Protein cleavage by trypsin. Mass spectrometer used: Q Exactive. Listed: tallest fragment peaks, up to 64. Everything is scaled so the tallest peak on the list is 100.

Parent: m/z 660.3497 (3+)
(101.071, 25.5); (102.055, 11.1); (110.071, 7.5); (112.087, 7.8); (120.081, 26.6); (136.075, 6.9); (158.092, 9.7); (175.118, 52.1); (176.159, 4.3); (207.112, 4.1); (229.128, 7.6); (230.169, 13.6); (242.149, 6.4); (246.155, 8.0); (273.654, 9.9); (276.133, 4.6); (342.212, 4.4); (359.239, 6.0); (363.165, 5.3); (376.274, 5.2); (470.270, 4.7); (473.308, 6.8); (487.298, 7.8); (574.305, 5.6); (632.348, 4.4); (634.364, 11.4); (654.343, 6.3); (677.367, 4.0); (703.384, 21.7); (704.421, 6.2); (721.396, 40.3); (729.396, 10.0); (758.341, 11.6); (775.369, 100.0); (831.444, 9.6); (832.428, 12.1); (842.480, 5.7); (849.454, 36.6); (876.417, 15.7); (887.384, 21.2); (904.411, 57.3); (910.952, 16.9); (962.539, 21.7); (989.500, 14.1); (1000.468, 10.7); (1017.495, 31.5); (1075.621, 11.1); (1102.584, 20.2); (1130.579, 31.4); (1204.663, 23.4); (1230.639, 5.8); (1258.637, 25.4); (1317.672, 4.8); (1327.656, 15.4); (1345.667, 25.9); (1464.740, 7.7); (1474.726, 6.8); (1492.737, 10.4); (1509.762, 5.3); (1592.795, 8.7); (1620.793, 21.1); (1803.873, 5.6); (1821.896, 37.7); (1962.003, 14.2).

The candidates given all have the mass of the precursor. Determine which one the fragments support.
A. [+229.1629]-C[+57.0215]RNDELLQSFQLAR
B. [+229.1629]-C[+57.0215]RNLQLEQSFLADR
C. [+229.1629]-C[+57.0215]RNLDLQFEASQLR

[+229.1629]-C[+57.0215]RNDELLQSFQLAR, labeled A.

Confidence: confident
Labelled peaks: 775.369 is b4, 904.411 is b5, 175.118 is y1, 721.396 is y6, 849.454 is y7, 1017.495 is b6, 1130.579 is b7, 120.081 is F immonium, 1345.667 is b9, 101.071 is Q immonium, 1258.637 is b8, 1204.663 is y10, 962.539 is y8, 703.384 is y6-18, 887.384 is b5-17, 1620.793 is b11, 1102.584 is a7, 876.417 is a5, 1327.656 is b9-18, 989.500 is a6, 230.169 is tag ion, 832.428 is y7-17, 758.341 is b4-17, 634.364 is y5, 102.055 is E immonium, 1075.621 is y9, 1000.468 is b6-17, 1492.737 is b10, 273.654 is b2^2, 158.092 is y1-17, 831.444 is y7-18, 1592.795 is a11, 246.155 is y2, 112.087 is R-17 immonium, 487.298 is y4, 1464.740 is a10, 229.128 is y2-17, 1474.726 is b10-18, 242.149 is internal-LQ, 654.343 is prec-18^3, 359.239 is y3, 1230.639 is a8, 363.165 is internal-QSF, 1317.672 is a9, 470.270 is y4-17, 276.133 is internal-FQ, 342.212 is y3-17, 632.348 is a3